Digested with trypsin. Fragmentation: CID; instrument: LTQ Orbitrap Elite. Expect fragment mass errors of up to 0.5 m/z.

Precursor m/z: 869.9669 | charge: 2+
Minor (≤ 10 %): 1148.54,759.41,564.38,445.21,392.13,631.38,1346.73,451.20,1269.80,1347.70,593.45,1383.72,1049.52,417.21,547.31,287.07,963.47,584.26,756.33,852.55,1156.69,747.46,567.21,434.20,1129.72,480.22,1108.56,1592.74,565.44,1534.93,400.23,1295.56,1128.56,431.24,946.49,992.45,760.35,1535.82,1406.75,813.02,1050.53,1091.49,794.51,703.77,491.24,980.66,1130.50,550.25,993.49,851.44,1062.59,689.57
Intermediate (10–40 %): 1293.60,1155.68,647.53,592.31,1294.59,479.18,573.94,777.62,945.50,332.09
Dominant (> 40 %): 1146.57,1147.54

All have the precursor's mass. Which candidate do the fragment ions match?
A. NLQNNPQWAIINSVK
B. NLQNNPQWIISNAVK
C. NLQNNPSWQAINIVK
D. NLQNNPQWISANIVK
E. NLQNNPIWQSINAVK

E
Matching b and y ions: 8 for A, 10 for B, 7 for C, 9 for D and 14 for E.

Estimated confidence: very high
Ion assignments: 431.24 [y4]; 631.38 [y6]; 759.41 [y7]; 945.50 [y8]; 1155.68 [y10]; 1269.80 [y11]; 1383.72 [y12]; 756.33 [y13 2+]; 813.02 [y14 2+]; 584.26 [b5]; 794.51 [b7]; 1108.56 [b9]; 1592.74 [b14]; 567.21 [b5-NH3]; 963.47 [b8-NH3]; 1091.49 [b9-NH3]; 760.35 [y7 isotope]; 946.49 [y8 isotope]; 1156.69 [y10 isotope]